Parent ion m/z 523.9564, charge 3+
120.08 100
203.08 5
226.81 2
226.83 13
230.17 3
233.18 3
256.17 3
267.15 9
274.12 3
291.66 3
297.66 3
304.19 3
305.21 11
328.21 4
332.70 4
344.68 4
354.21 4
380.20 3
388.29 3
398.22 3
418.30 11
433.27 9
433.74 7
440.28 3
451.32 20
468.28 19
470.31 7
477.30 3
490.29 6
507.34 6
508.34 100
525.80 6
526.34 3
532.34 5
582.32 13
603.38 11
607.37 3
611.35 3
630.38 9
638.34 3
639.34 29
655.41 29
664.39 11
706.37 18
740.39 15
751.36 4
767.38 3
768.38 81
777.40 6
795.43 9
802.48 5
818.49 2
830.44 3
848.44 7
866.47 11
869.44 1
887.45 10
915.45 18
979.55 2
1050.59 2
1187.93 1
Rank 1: (+304.21)-YNGEFFGK(+304.21) [secure]
Mods: a TMTpro tag on the N-terminus and a TMTpro tag on K8
Monoisotopic mass: 1568.8484 Da
Precursor error: -0.7 ppm
Backbone bonds with an ion: 7 of 7
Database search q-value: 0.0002
Taxon: Bdellovibrio bacteriovorus
Order not shown by the fragments: none
What each peak is:
ion	m/z
immonium F	120.08
whole tag	305.21
y3^2	328.21
a1	440.28
y1	451.32
b1	468.28
y2	508.34
b2	582.32
a3	611.35
b3	639.34
y3	655.41
a4	740.39
b4-NH3	751.36
b4	768.38
y4	802.48
a5	887.45
b5	915.45

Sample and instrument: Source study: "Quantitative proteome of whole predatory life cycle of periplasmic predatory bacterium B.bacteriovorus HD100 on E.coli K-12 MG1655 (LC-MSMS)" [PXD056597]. The sample was prepared from Bdellovibrio bacteriovorus HD100. Sample conditions: strain: HD100 and K-12 MG1655; material: cell pellet; genotype: wild type; medium: Ca/HEPES buffer. Proteolysis: trypsin. Mass spectrometer: Orbitrap Fusion Lumos.